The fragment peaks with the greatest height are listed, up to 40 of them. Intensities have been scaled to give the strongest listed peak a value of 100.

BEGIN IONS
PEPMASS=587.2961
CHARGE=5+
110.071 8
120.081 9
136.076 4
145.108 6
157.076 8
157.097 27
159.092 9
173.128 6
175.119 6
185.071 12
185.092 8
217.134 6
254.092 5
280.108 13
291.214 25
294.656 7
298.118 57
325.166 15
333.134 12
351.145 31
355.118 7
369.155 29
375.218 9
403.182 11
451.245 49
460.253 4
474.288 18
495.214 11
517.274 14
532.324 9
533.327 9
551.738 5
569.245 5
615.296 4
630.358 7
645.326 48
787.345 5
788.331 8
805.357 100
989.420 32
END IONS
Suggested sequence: [iTRAQ4plex]-SLDGIPFTVDAC[Carbamidomethyl]GLIHC[Carbamidomethyl]IEDFHK[iTRAQ4plex]
Confidence: tentative, 60%
Lower-ranked matches: none in contention
Fragment matches: Imm-H = 110.071, Imm-F = 120.081, intact tag = 145.108, y_1 = 291.214, b_3 = 460.253, b_4 = 517.274, y_8^2+ = 615.296, b_5 = 630.358

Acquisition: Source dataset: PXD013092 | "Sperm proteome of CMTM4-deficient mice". The biological source of the sample is Mus musculus. Sample conditions: material: sperm; itraq mix: Cmtm4 knockout and wild type. Protease used: trypsin. The experiment used Q Exactive as its mass spectrometer.